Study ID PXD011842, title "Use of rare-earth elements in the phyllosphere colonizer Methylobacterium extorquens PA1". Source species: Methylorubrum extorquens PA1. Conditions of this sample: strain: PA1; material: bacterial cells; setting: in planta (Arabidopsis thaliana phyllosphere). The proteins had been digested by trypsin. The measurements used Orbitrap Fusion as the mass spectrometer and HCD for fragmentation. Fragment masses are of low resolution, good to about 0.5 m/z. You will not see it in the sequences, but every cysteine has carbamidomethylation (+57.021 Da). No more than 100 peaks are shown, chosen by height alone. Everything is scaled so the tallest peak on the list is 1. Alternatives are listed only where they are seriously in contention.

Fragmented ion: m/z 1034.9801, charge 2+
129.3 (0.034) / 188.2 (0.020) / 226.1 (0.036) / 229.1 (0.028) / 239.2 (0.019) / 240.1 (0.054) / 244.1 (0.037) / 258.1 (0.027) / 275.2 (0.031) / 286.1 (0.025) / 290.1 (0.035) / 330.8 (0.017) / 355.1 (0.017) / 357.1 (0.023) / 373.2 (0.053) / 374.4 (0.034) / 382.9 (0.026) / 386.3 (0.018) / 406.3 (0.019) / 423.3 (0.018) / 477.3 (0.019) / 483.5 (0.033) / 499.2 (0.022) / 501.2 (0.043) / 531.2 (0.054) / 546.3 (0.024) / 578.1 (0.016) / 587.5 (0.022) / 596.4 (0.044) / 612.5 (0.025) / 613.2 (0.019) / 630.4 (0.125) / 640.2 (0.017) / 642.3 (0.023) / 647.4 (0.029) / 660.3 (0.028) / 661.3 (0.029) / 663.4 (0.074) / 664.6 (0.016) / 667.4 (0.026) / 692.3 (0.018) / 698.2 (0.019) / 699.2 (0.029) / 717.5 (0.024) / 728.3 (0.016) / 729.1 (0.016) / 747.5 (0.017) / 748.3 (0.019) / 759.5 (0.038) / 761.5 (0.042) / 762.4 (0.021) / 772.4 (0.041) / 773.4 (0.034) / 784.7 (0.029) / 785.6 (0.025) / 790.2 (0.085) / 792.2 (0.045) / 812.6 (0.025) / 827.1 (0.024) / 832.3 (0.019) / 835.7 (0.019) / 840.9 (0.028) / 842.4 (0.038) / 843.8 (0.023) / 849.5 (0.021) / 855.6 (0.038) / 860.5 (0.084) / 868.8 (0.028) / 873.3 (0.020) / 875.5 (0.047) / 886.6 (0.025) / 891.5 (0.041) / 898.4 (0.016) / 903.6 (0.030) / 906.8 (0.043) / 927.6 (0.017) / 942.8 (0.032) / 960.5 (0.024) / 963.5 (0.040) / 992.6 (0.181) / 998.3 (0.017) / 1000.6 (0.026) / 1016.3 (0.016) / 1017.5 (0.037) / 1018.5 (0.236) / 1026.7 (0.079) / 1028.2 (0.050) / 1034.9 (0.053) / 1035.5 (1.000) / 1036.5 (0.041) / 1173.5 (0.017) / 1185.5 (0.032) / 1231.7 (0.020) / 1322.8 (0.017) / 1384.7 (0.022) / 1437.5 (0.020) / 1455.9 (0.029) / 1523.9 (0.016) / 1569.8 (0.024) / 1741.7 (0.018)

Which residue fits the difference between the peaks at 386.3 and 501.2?
The observed gap, 114.9, agrees with the residue mass of aspartate (D), 115.0.

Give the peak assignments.
275.2 -> y2, 546.3 -> y5, 661.3 -> y6, 748.3 -> y7, 1185.5 -> y11, 1384.7 -> y13, 1455.9 -> y14, 842.4 -> y16(2+), 258.1 -> b3, 386.3 -> b5, 501.2 -> b6, 1523.9 -> b16, 240.1 -> b3-18, 596.4 -> b7-18, 667.4 -> b8-18

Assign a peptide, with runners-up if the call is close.
GSLAGDLAAQGEHNSDGDVQK (0.99)

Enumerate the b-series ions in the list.
b3, b5, b6 and b16.